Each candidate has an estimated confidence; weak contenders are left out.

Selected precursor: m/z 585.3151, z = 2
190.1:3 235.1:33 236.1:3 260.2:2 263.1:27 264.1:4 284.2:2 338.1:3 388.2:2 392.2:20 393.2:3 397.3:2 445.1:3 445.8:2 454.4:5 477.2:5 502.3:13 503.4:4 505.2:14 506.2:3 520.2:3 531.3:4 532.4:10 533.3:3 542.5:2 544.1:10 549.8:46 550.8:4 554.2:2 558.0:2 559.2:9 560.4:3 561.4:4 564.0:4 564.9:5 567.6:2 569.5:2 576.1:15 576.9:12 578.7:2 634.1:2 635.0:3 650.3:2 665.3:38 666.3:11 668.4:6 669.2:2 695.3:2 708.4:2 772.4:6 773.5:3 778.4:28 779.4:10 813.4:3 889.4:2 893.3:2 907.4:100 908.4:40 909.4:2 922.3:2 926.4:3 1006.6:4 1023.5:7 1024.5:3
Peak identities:
260.2	y(2) +LK
388.2	y(3) +Q
502.3	y(4) +N
665.3	y(5) +Y
778.4	y(6) +I
907.4	y(7) +E
454.4	y(7)^2+
1006.6	y(8) +V
263.1	b(2) +YV
392.2	b(3) +E
505.2	b(4) +I
668.4	b(5) +Y
1023.5	b(8) +NQL
889.4	y(7)-H2O
650.3	b(5)-H2O
893.3	b(7)-NH3
235.1	a(2)
477.2	a(4)
576.1	precursor-H2O^2+
393.2	b(3) 13C
503.4	y(4) 13C
506.2	b(4) 13C
666.3	y(5) 13C
669.2	b(5) 13C
779.4	y(6) 13C
908.4	y(7) 13C
1024.5	b(8) 13C
Sequence: YVEIYNQLK
ID confidence: 99%
PTMs: none
Molecular formula: C55H84N12O16
Precursor error: +2.4 ppm
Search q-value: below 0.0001
Organism: Eubacterium limosum
Stretches of unproven order: none

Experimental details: The sample was sourced from Eubacterium limosum. Recorded for this sample: strain: ATCC 8486; genome: CP019962.1; material: cells; treatment: gamma-butyrobetaine as growth substrate; dose: 50 mM; medium: defined anaerobic low salt medium. Cleavage enzyme: trypsin. What were the spectra measured on? Orbitrap Fusion. Fragments were measured at unit resolution, so match them within 0.5 m/z.